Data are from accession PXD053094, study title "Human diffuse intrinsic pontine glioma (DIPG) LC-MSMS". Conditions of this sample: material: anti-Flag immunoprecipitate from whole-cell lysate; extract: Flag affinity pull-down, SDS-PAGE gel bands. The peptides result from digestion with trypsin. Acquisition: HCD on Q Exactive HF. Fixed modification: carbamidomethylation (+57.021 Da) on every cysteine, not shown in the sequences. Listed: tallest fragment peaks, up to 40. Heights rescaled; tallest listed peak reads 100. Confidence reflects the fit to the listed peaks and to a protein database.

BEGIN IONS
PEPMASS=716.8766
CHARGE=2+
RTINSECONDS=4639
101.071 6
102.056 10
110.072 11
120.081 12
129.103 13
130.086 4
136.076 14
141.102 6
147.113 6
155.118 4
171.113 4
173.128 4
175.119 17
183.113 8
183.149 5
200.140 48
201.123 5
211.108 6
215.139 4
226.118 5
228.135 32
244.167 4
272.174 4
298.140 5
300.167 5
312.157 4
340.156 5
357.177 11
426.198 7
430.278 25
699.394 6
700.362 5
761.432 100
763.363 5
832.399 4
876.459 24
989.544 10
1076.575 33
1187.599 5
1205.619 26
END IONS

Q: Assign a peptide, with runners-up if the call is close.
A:
  NLESIDPQFTIR (prob. 0.99)

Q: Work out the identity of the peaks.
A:
* 101.071 = imm(Q)
* 102.056 = imm(E)
* 120.081 = imm(F)
* 173.128 = int. SI-CO
* 175.119 = y1+
* 183.113 = int. SI-H2O
* 200.140 = a2+
* 201.123 = int. SI
* 211.108 = b2-NH3+
* 215.139 = int. TI
* 226.118 = int. PQ
* 228.135 = b2+
* 357.177 = b3+
* 426.198 = b4-H2O+
* 761.432 = y6+
* 876.459 = y7+
* 989.544 = y8+
* 1076.575 = y9+
* 1187.599 = y10-H2O+
* 1205.619 = y10+

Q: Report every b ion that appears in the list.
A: b2 and b3.